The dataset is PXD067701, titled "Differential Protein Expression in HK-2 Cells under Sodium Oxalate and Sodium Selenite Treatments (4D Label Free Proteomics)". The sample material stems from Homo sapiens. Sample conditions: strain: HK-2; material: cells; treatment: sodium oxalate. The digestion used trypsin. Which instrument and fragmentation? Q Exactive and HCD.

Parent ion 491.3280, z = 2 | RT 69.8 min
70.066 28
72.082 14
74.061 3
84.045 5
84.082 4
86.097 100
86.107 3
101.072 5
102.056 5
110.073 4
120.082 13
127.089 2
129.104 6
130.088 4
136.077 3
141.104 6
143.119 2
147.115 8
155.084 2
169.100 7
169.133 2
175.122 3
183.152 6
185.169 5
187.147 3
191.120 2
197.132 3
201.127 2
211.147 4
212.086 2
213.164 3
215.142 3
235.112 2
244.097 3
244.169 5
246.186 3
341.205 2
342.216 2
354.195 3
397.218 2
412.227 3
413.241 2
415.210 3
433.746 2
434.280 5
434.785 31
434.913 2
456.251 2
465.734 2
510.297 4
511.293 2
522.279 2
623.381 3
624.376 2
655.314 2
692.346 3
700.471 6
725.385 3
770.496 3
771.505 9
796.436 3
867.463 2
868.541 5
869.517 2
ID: IPAVELIVK, 99%
Elemental formula: C47H84N10O12; Monoisotopic mass: 980.6270 Da; Bond coverage: 7 of 8; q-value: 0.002; Species: Homo sapiens
Labelled peaks: immonium L/I 86.097, y8++ 434.785, immonium P 70.066, immonium V 72.082, y7 771.505, y1 147.115, internal PA 169.100, y6 700.471, y1-H2O 129.104, a2 183.152, internal PA-CO 141.104, immonium E-H2O 84.045, internal IV-CO 185.169, immonium E 102.056, b2 211.147, immonium K-NH3 84.082, y1-NH3 130.088, b5 510.297, y2 246.186, internal IV 213.164, b6 623.381, internal AVEL 413.241, y6-NH3++ 342.216